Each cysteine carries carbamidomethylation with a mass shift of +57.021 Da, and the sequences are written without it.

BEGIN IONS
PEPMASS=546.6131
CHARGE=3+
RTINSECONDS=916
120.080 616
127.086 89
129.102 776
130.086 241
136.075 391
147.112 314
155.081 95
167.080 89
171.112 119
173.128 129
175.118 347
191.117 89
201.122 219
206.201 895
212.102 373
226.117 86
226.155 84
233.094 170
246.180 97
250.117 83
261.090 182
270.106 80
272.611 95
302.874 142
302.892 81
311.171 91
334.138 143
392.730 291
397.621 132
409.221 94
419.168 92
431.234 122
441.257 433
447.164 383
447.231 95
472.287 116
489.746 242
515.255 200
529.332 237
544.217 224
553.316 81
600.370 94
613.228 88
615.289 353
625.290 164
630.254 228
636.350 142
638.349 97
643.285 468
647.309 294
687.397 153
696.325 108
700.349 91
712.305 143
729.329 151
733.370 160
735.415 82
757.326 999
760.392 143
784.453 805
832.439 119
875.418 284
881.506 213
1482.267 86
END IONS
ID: CR[Deamidated]EPVNPPSAPSVVK - 35%
Neutral mass: 1636.817 Da
Ion assignments: b6 757.326 | y8 784.453 | y1-H2O 129.102 | b5 643.285 | y9 2+ 441.257 | b3 447.164 | a5 615.289 | y1 147.112 | y8 2+ 392.730 | y1-NH3 130.086 | y5 529.332 | b4 544.217 | y9 881.506 | y7 687.397 | a6 729.329 | y3 2+ 173.128 | y2 246.180 | b4 2+ 272.611 | y6 600.370 | a3 419.168 | internal PVN 311.171

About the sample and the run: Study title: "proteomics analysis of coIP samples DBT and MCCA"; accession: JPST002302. Material from Mus musculus was analysed. Conditions of this sample: genotype: wild type; treatment: anti-DBT antibody pull-down. The peptides come from proteins digested with trypsin. Peptides were fragmented with HCD and the spectra were recorded on Q Exactive.